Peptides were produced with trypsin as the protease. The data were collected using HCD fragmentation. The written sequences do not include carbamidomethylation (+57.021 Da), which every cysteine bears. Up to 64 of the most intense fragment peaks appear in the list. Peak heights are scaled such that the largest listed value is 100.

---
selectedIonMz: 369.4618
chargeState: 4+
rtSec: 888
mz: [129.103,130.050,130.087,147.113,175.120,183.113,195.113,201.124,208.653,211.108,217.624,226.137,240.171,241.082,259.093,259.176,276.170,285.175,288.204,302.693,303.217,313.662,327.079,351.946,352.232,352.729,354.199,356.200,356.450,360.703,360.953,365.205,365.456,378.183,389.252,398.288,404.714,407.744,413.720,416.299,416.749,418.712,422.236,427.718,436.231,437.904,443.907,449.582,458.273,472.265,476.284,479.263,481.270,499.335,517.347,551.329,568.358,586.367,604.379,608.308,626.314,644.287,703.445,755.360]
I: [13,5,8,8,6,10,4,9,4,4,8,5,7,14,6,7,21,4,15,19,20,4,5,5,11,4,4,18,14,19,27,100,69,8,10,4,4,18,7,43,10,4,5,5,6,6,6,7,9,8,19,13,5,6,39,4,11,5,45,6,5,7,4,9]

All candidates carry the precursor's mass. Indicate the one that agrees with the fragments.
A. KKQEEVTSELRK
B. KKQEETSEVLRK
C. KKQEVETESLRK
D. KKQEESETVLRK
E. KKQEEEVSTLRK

Answer: E, KKQEEEVSTLRK. Per candidate, the matched b and y ions number 9 for A, 8 for B, 8 for C, 8 for D and 15 for E.

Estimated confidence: very high
Fragment ions: 129.103 b2(2+), 130.087 y1-17, 147.113 y1, 208.653 y3(2+), 240.171 b2-17, 241.082 int. EE-18, 259.093 int. EE, 259.176 y4(2+), 302.693 y5(2+), 303.217 y2, 313.662 b5-17(2+), 352.232 y6(2+), 365.205 prec-17(4+), 365.456 prec-17(4+) M+1, 378.183 b6-17(2+), 398.288 y3-18, 407.744 y7-18(2+), 416.299 y3, 416.749 y7(2+), 427.718 b7-17(2+), 436.231 b7(2+), 449.582 y11(3+), 458.273 int. STLR, 472.265 y8-18(2+), 481.270 y8(2+), 499.335 y4-18, 517.347 y4, 586.367 y5-18, 604.379 y5, 626.314 b5-17, 703.445 y6, 755.360 b6-17